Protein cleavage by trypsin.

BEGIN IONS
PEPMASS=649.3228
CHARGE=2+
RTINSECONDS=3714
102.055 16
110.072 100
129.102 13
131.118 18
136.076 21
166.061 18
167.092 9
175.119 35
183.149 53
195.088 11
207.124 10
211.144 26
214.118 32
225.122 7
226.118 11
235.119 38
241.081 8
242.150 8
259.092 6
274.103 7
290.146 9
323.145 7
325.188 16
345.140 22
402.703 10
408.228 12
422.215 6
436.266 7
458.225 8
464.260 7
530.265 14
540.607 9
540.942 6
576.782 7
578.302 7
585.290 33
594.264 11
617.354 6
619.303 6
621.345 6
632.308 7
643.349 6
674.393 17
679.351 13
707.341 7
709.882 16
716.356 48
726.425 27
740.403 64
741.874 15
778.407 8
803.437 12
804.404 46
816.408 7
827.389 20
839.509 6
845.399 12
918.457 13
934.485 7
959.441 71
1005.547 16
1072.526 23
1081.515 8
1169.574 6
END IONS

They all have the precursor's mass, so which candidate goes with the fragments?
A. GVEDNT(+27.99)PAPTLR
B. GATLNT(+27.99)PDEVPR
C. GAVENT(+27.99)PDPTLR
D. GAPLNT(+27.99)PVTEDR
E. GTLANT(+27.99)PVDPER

Candidate D.

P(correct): 0.90
Annotated peaks:
immonium E: 102.055
y1+: 175.119
b3+: 226.118
y2+: 290.146
internal PLN: 325.188
y10-NH3++: 576.782
y10++: 585.290
y5+: 619.303
y6+: 716.356
b8+: 778.407
y7-H2O+: 827.389
y7+: 845.399
y8+: 959.441
y9+: 1072.526
y10+: 1169.574